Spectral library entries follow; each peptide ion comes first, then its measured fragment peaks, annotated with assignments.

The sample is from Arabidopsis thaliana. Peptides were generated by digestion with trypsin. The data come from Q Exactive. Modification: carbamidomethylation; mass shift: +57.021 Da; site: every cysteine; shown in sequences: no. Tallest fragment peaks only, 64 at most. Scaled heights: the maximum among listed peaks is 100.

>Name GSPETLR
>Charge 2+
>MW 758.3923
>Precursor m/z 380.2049
peak_mz,RelativeIntensity [%],ion
120.082,14,
129.103,59,
145.061,13,b2
145.220,2,
156.115,2,
158.093,3,y1-NH3
159.114,25,
175.120,30,y1
183.150,4,
199.109,28,internal PE-CO
215.138,3,internal TL
219.151,4,
227.104,18,internal PE
233.130,2,
255.146,13,
271.178,2,y2-NH3
272.172,12,
288.204,25,y2
299.173,15,y5-H2O^2+
308.178,100,y5^2+
328.153,3,internal PET
345.226,3,
389.252,67,y3
500.286,18,y4-H2O
501.280,4,
514.276,10,
515.273,2,
518.296,99,y4
532.291,60,
558.256,2,
575.284,16,
597.340,4,y5-H2O
615.350,66,y5
631.359,4,
Probability: 99%

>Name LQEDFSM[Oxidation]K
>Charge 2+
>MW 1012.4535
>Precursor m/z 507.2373
peak_mz,RelativeIntensity [%],ion
120.082,44,immonium F
123.258,5,
129.103,57,y1-H2O
130.088,31,y1-NH3
131.119,90,
136.077,17,
147.113,51,y1
157.135,8,
169.135,5,
175.120,17,
183.115,16,
201.124,30,
208.098,18,
225.124,33,b2-NH3
229.120,8,
230.151,8,y2-CH4SO
235.110,6,
241.084,6,
242.152,60,b2
246.158,26,
260.198,39,
294.150,23,y2
294.184,9,
317.186,18,y3-CH4SO
371.198,5,b3
381.182,40,y3
400.733,8,
409.691,19,
433.184,6,
435.242,6,
441.691,30,y7-H2O^2+
464.254,33,y4-CH4SO
479.184,5,
488.252,10,
504.241,17,
528.250,37,y4
579.279,28,y5-CH4SO
603.314,20,
643.276,36,y5
674.350,30,
690.315,35,
703.406,9,
708.324,100,y6-CH4SO
754.306,6,y6-H2O
772.323,77,y6
787.432,18,
800.457,6,
819.356,45,
836.380,18,y7-CH4SO
883.359,36,y7-NH3
900.381,8,y7
934.412,6,
Probability: 99%

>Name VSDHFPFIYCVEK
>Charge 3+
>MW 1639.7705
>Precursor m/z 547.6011
peak_mz,RelativeIntensity [%],ion
120.082,66,immonium F
129.103,22,y1-H2O
130.087,17,y1-NH3
136.077,60,immonium Y
147.113,23,y1
156.078,5,
159.114,5,a2
173.130,8,
175.119,8,
181.098,15,
217.134,11,internal FP-CO
232.113,15,internal CV-CO
240.136,12,
245.130,10,internal FP
249.161,5,internal IY-CO
253.094,10,internal DH
257.142,11,internal HF-CO
258.147,22,y2-H2O
260.108,13,internal CV
276.158,26,y2
277.157,9,internal IY
279.639,5,
285.137,13,internal HF
322.118,20,internal SDH-H2O
324.104,37,internal YC
328.666,4,
332.163,14,
340.127,45,internal SDH
349.666,5,y5^2+
375.225,29,y3
389.151,10,internal CVE
400.164,13,internal DHF
401.700,21,
411.201,16,a4
423.171,15,internal YCV
437.188,13,internal IYC
439.196,25,b4
448.784,12,
459.204,8,
487.196,31,internal SDHF
490.238,14,
513.248,10,
535.257,57,y4
541.243,15,
549.320,6,
558.272,29,a5
584.251,5,
586.266,78,b5
660.317,5,
683.321,21,b6
688.309,9,
698.323,100,y5
728.468,5,
731.313,16,
749.377,5,
802.391,13,a7
811.408,28,y6
812.400,16,
830.387,52,b7
882.415,11,
943.470,5,b8
958.476,12,y7
979.465,5,
1055.526,38,y8
Probability: 99%